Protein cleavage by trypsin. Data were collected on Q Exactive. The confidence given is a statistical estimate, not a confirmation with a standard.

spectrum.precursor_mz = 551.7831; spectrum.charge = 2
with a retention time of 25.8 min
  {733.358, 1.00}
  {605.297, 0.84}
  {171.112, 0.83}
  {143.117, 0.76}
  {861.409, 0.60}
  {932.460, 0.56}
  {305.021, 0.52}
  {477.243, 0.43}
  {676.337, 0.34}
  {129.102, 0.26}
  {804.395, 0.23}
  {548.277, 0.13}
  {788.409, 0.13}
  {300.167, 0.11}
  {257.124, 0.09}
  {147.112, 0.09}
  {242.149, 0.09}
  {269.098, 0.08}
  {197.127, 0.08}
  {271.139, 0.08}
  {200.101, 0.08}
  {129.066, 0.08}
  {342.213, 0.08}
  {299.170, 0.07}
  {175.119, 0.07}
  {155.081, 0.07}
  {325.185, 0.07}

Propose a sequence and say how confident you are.
AVAGAGAGAGASSR
Certainty: 99%

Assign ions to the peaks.
ion	m/z
y9	733.358
y7	605.297
b2	171.112
a2	143.117
y11	861.409
y12	932.460
y5	477.243
y8	676.337
y10	804.395
y6	548.277
internal-AGAG	257.124
b3	242.149
internal-AGA	200.101
internal-AG	129.066
b4	299.170
y1	175.119